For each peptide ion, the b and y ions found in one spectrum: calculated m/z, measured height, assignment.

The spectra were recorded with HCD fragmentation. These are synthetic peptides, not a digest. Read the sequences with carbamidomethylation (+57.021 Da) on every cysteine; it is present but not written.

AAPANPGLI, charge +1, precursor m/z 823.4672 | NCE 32
240.134,100 = b3
245.186,100 = y2
302.207,50 = y3
311.171,50 = b4
399.260,1000 = y4
425.214,150 = b5
513.303,100 = y5
579.289,40 = b7
681.393,270 = y7
692.373,70 = b8

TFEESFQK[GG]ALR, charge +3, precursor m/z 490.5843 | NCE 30
175.119,510 = y1
249.123,680 = b2
288.203,430 = y2
359.240,1000 = y3
365.222,150 = y5²⁺
378.166,250 = b3
438.756,190 = y6²⁺
482.272,320 = y7²⁺
546.793,120 = y8²⁺
601.378,940 = y4
611.315,180 = y9²⁺
684.849,80 = y10²⁺
729.437,740 = y5
876.505,260 = y6
963.537,530 = y7
1092.580,150 = y8

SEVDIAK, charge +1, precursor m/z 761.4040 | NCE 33
147.113,130 = y1
217.082,810 = b2
218.150,340 = y2
316.150,210 = b3
331.234,240 = y3
431.177,1000 = b4
446.261,210 = y4
544.261,130 = b5
545.329,140 = y5
615.298,50 = b6

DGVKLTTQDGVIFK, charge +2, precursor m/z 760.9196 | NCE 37
147.113,840 = y1
173.056,110 = b2
272.124,340 = b3
294.181,1000 = y2
407.265,370 = y3
513.303,310 = b5
563.355,340 = y5
614.351,130 = b6
625.361,90 = y11²⁺
678.382,100 = y6
806.441,100 = y7
843.457,250 = b8
907.488,190 = y8
1008.536,370 = y9
1015.505,190 = b10
1114.574,150 = b11
1121.620,210 = y10
1249.715,80 = y11

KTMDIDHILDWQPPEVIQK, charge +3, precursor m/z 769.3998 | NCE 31
147.113,50 = y1
230.150,20 = b2
275.171,50 = y2
357.213,40 = y6²⁺
388.255,60 = y3
405.740,250 = y7²⁺
421.197,170 = b7²⁺
476.217,40 = b4
477.739,100 = b8²⁺
487.324,40 = y4
534.281,60 = b9²⁺
589.301,20 = b5
591.795,270 = b10²⁺
616.366,20 = y5
684.834,90 = b11²⁺
704.328,70 = b6
713.419,150 = y6
748.864,120 = b12²⁺
797.390,10 = b13²⁺
810.472,1000 = y7
841.387,150 = b7
910.438,10 = b15²⁺
938.531,20 = y8
954.471,70 = b8
1067.555,40 = b9
1124.610,40 = y9
1182.582,80 = b10
1239.637,50 = y10
1352.721,40 = y11
1368.662,60 = b11
1496.720,60 = b12

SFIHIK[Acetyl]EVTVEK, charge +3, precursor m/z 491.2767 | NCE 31
147.113,290 = y1
235.108,270 = b2
276.155,280 = y2
375.224,170 = y3
476.271,400 = y4
485.251,150 = b4
562.819,760 = y9²⁺
575.340,260 = y5
598.335,130 = b5
619.361,1000 = y10²⁺
692.895,170 = y11²⁺
704.383,220 = y6
768.440,110 = b6
874.488,310 = y7
897.483,180 = b7
987.572,580 = y8

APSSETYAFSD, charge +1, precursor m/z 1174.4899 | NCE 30
169.097,392 = b2
221.077,190 = y2
256.129,266 = b3
343.161,279 = b4
368.145,139 = y3
472.204,949 = b5
573.251,912 = b6
736.315,1000 = b7
807.352,975 = b8
954.420,380 = b9

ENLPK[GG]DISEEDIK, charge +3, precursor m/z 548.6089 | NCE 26
147.113,70 = y1
244.093,190 = b2
260.197,120 = y2
357.177,60 = b3
360.674,40 = y6²⁺
406.201,30 = b6²⁺
504.266,90 = y4
595.799,50 = y9²⁺
633.309,130 = y5
644.325,1000 = y10²⁺
700.867,200 = y11²⁺
720.341,600 = y6
811.394,60 = b6
833.425,50 = y7
948.452,80 = y8

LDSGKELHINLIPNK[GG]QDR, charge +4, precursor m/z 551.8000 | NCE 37
175.119,370 = y1
229.118,220 = b2
290.146,190 = y2
291.151,20 = y6³⁺
316.150,30 = b3
330.675,30 = y4²⁺
418.204,500 = y3
436.223,250 = y6²⁺
440.730,360 = b8²⁺
497.272,160 = b9²⁺
501.267,20 = b5
554.293,950 = b10²⁺
610.835,350 = b11²⁺
611.343,170 = y14³⁺
630.309,70 = b6
660.342,260 = y4
667.377,60 = b12²⁺
743.393,80 = b7
774.385,230 = y5
852.463,40 = y13²⁺
871.438,1000 = y6
880.452,250 = b8
984.522,50 = y7
993.536,90 = b9
1097.606,20 = y8
1107.579,100 = b10
1211.649,30 = y9
1220.663,70 = b11
1333.747,50 = b12

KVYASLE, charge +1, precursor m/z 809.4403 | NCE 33
148.060,270 = y1
228.171,230 = b2
261.145,500 = y2
348.177,360 = y3
391.234,780 = b3
419.214,230 = y4
462.271,1000 = b4
549.303,700 = b5
582.277,410 = y5
662.387,930 = b6

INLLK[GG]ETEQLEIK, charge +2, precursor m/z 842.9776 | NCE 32
147.113,160 = y1
228.134,1000 = b2
260.197,230 = y2
341.218,720 = b3
389.239,130 = y3
454.302,50 = b4
502.324,100 = y4
616.330,170 = y9²⁺
630.382,110 = y5
672.872,140 = y10²⁺
696.440,60 = b5
729.414,130 = y11²⁺
759.425,100 = y6
786.436,90 = y12²⁺
825.483,60 = b6
860.472,420 = y7
989.515,680 = y8
1183.632,50 = b9
1231.653,620 = y9
1344.737,310 = y10
1457.821,100 = y11

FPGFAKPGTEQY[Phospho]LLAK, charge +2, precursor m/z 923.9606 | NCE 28
147.113,80 = y1
218.150,140 = y2
245.128,50 = b2
302.150,90 = b3
331.234,90 = y3
444.318,20 = y4
449.218,90 = b4
520.255,230 = b5
580.790,10 = b11²⁺
600.289,20 = y10²⁺
648.350,460 = b6
664.336,70 = y11²⁺
687.348,20 = y5
699.855,30 = y12²⁺
702.305,180 = b12²⁺
758.847,180 = b13²⁺
773.389,70 = y13²⁺
801.900,480 = y14²⁺
815.406,100 = y6
850.426,240 = y15²⁺
1102.518,40 = y9
1199.571,1000 = y10
1327.666,110 = y11
1398.703,90 = y12
1403.603,20 = b12
1516.687,50 = b13
1545.771,20 = y13
1602.793,20 = y14
1629.771,60 = b14
1700.808,20 = b15